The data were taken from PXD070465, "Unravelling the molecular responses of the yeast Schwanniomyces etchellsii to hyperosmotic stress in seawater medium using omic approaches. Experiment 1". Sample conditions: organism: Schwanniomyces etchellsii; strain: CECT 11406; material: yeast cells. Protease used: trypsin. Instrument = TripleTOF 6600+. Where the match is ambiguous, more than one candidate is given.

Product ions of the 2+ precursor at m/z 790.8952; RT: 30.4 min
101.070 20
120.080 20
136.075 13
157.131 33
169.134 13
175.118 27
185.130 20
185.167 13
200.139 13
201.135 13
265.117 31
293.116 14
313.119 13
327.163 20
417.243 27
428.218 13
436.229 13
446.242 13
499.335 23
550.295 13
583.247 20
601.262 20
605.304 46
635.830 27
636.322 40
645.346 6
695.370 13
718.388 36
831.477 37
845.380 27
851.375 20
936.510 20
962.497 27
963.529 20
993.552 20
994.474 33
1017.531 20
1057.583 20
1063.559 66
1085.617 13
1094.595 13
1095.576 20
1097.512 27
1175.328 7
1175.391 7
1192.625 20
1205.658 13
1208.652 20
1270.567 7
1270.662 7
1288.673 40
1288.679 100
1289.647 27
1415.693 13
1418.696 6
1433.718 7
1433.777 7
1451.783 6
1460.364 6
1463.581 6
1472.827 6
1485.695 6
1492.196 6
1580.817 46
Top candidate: EYPQTMILGMEIR
Assignment confidence: 0.99
Modifications: none | Molecular formula: C69H113N17O21S2 | Matched intensity: 38% | Precursor neutral mass: 1579.776 Da | Order not fixed by the main ion series: E1-Y2, P3-Q4, T5-M6, G9-M10, E11-I12
Annotation:
175.118,y1+
417.243,y3+
605.304,y5+
718.388,y6+
831.477,y7+
1063.559,y9+
1288.673,y11+
293.116,b2+
1270.662,y11-H2O+
635.830,y11-H2O++
636.322,y11-NH3++
1433.718,y12-H2O+
601.262,b5-H2O+
845.380,b7-H2O+
265.117,a2+
327.163,int(PQT)
101.070,imm. Q
136.075,imm. Y